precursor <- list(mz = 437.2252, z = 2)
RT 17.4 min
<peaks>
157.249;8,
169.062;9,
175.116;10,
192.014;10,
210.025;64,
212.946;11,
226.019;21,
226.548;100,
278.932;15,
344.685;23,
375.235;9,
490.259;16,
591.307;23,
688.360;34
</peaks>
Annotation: y1 +R at 175.116, y3 +IS at 375.235, y4 +D at 490.259, y5 +T at 591.307, y6 +P at 688.360, y6^2 at 344.685, b2-17 at 169.062
Sequences that fit:
- ANPTDISR, 99%
Mods: none
Error: +0.7 ppm
Matched intensity: 35%
Backbone bonds with an ion: 5 of 7
From protein: pullulanase (Ferpe_1793, H9UEA3)
Position in protein: 178-185
Species: Fervidobacterium pennivorans
Observed mass: 872.436 Da
Order not fixed by the main ion series: A1-N2, I6-S7

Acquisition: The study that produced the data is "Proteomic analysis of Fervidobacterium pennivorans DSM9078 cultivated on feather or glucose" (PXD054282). The sample was taken from Fervidobacterium pennivorans DSM 9078. Recorded for this sample: strain: DSM 9078; genome: CP003260. Protease for the digest: trypsin. Instrument for these spectra: Orbitrap Exploris 480.